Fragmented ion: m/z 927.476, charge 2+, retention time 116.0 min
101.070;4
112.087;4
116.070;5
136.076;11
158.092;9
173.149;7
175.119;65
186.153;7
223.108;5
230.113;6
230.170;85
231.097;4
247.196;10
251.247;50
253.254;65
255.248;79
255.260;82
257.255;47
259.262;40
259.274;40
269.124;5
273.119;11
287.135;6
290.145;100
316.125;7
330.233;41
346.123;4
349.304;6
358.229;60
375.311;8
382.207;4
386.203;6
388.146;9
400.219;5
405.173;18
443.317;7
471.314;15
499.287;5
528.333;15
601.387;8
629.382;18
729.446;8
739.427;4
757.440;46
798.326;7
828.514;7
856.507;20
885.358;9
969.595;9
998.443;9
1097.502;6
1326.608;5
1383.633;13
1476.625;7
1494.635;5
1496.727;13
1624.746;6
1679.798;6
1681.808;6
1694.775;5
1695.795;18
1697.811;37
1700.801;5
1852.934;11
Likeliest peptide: [TMT6plex]-QLGTQVLSYTEN[Deamidated]DR
Probability: 99%
Other contenders: none
Mods: a TMT 6/10/11-plex tag on the N-terminus and deamidation on N12
Calculated monoisotopic mass: 1852.9370 Da
Intensity explained: 54%
Backbone bonds with an ion: 11 of 13
Taxon: Mytilus galloprovincialis
Explained peaks: imm(Q) at 101.070; imm(R-NH3) at 112.087; imm(Y) at 136.076; y1-NH3 at 158.092; y1 at 175.119; int. TQ at 230.113; intact tag at 230.170; int. TE at 231.097; int. GTQ-H2O at 269.124; y2-NH3 at 273.119; int. GTQ at 287.135; y2 at 290.145; a1 at 330.233; int. TEN[Deamidated] at 346.123; b1 at 358.229; int. GTQV at 386.203; y3-NH3 at 388.146; int. LGTQ at 400.219; y3 at 405.173; a2 at 443.317; b2 at 471.314; b3 at 528.333; a4 at 601.387; b4 at 629.382; a5 at 729.446; b5-H2O at 739.427; b5 at 757.440; y6 at 798.326; a6 at 828.514; b6 at 856.507; y7 at 885.358; b7 at 969.595; y8 at 998.443; y9 at 1097.502; y11 at 1326.608; y12 at 1383.633; y13 at 1496.727

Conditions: This one is from Mytilus galloprovincialis. Sample details: material: oocytes; multiplexed conditions: seawater control, DMSO 1.5 M, ethylene glycol 1.5 M, each cryoprotectant with flash freezing or monitored slow freezing; fraction: 3. Digestion of the proteins employed trypsin. Measured on LTQ Orbitrap Elite.